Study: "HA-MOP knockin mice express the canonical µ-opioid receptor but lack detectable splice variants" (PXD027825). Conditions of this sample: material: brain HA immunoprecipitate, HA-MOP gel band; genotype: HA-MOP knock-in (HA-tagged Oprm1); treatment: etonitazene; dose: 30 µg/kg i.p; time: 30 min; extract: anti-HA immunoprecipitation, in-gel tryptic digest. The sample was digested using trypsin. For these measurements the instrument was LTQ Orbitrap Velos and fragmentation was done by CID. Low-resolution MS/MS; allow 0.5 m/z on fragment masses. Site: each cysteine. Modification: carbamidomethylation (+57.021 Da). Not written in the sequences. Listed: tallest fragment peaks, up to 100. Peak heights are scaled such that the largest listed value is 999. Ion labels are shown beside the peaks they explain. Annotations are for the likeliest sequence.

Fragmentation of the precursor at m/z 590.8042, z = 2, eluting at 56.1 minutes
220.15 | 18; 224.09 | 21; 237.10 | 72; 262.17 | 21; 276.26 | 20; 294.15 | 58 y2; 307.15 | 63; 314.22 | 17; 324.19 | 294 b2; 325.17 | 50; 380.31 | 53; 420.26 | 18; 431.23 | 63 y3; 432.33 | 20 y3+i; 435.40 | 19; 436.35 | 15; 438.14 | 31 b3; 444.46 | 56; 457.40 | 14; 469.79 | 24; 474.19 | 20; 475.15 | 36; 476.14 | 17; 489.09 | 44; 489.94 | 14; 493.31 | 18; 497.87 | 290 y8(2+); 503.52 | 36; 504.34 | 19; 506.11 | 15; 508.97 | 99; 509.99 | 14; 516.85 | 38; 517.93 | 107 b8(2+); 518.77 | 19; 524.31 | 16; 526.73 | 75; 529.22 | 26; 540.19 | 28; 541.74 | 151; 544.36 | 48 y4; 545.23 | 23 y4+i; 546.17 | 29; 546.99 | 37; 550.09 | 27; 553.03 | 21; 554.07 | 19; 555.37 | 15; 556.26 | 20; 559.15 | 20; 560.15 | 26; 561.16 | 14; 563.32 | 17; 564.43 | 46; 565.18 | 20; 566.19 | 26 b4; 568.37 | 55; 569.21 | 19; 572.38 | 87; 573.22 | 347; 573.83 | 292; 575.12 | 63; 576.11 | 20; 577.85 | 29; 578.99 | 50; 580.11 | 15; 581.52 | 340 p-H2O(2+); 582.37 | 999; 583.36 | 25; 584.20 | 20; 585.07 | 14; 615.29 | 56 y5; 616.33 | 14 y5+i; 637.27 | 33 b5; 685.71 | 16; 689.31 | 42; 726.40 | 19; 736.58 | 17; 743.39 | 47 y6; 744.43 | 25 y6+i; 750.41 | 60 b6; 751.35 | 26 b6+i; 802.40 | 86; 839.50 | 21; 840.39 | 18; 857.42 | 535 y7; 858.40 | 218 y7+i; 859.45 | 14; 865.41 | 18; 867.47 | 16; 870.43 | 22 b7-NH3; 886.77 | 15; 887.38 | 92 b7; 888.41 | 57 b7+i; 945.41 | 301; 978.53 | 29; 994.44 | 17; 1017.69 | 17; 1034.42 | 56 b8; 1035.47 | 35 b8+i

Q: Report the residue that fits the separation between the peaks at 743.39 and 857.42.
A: The residue mass of asparagine (N) is 114.04, which matches the gap of 114.03.

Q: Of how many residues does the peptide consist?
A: A total of 9 residues.

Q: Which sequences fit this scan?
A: WHNQALHFK
Estimated probability: 99%

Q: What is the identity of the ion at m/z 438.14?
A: m/z 438.14, ion b3, the first 3 residues (WHN), charge 1+.

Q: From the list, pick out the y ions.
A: y2, y3, y4, y5, y6, y7 and y8.